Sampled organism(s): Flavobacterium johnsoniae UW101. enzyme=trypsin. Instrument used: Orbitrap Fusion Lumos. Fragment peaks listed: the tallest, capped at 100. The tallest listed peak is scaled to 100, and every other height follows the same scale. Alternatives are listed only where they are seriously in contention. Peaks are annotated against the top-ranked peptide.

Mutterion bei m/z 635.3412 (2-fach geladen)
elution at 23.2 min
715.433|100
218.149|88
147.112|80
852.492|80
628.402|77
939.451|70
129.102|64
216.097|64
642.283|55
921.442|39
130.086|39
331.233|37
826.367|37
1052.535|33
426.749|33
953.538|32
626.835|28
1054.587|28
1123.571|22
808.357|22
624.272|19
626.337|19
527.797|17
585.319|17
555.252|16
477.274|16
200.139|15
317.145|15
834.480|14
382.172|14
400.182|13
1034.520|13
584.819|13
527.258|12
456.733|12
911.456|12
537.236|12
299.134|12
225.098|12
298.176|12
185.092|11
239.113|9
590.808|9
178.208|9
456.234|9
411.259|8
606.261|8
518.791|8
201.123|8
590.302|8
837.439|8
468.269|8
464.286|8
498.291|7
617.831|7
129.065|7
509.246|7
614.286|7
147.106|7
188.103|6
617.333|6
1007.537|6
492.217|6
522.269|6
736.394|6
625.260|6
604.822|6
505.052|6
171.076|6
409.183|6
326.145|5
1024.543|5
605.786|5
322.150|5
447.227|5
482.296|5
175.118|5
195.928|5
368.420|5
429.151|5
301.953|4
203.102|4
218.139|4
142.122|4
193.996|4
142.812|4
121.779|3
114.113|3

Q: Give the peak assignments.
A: y1 +K at 147.112, y2 +A at 218.149, y3 +L at 331.233, y6 +PSI at 628.402, y7 +S at 715.433, y8 +H at 852.492, y8++ at 426.749, y9 +T at 953.538, y9++ at 477.274, y10 +T at 1054.587, y10++ at 527.797, y11++ +N at 584.819, b2 +TN at 216.097, b3 +T at 317.145, b5 +TH at 555.252, b6 +S at 642.283, b8 +PS at 826.367, b9 +I at 939.451, b10 +L at 1052.535, b11 +A at 1123.571, y1-H2O at 129.102, y1-NH3 at 130.086, y2-H2O at 200.139, y2-NH3 at 201.123, y8-H2O at 834.480, y9-H2O++ at 468.269, y10-H2O++ at 518.791, b3-H2O at 299.134, b4-H2O at 400.182, b5-H2O at 537.236, b6-H2O at 624.272, b6-NH3 at 625.260, b8-H2O at 808.357, b9-H2O at 921.442, b10-H2O at 1034.520, a2 at 188.103, a5 at 527.258, a6 at 614.286, a9 at 911.456, a10 at 1024.543, p-H2O++ at 626.337, p-NH3++ at 626.835, int(SP) at 185.092, int(TT) at 203.102, int(HS) at 225.098, int(TH) at 239.113, int(PSI) at 298.176, int(HSP) at 322.150, int(THS) at 326.145, int(HSPS) at 409.183, int(PSIL) at 411.259, int(PSILA) at 482.296, y11++ M+1 at 585.319

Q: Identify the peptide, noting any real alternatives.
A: TNTTHSPSILAK (confidence 0.99)

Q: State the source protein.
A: Porin (Fjoh_1779, A5FJ03), residues 243 to 254.

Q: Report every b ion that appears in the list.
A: b2, b3, b5, b6, b8, b9, b10 and b11.

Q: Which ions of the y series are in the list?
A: y1, y2, y3, y6, y7, y8, y9, y10 and y11.